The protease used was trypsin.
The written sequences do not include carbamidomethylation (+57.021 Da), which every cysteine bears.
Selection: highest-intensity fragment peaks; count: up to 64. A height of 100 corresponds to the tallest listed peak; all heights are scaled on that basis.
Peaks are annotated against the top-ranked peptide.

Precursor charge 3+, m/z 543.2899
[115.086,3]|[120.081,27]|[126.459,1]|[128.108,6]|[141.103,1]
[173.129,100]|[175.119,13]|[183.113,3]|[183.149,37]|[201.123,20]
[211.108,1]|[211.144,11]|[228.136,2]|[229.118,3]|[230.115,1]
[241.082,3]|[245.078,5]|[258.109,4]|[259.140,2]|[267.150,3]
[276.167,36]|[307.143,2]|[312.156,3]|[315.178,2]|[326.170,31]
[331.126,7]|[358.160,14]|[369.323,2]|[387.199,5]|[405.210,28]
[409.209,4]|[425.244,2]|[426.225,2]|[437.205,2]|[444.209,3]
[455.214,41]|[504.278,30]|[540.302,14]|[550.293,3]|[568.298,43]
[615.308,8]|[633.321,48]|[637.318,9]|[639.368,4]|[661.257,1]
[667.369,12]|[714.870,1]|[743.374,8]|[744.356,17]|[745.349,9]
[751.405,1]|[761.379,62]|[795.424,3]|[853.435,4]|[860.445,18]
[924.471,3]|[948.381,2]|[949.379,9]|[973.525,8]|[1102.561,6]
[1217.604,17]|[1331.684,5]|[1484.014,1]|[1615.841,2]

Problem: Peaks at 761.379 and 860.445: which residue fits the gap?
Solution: Here the gap is 99.066, a match for valine (V) with its residue mass of 99.068.

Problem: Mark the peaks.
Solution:
ion	m/z
y1	175.12
y2	276.17
y3	405.21
y4	504.28
y5	633.32
y6	761.38
y7	860.45
y8	973.53
y10	1217.60
b2	201.12
y2-NH3	259.14
y3-H2O	387.20
y5-H2O	615.31
y6-H2O	743.37
y6-NH3	744.36
b2-H2O	183.11
b6-H2O	637.32
a2	173.13
internal IP-CO	183.15
internal IP	211.14
internal VQ	228.14
internal ID	229.12
internal QE-CO	230.12
internal DE	245.08
internal QE	258.11
internal PID	326.17
internal IDE	358.16
internal PIDE	455.21
internal PIDEL	568.30
internal PIDELV	667.37

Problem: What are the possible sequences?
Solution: SIPIDELVQEVETR
Estimated confidence: high
Runners-up: nothing close

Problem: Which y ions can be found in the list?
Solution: y1, y2, y3, y4, y5, y6, y7, y8 and y10.

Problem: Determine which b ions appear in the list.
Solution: b2.

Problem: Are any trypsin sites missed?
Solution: None were missed.

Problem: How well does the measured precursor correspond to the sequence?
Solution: Against the calculated m/z of 543.2894, the error is +0.9 ppm.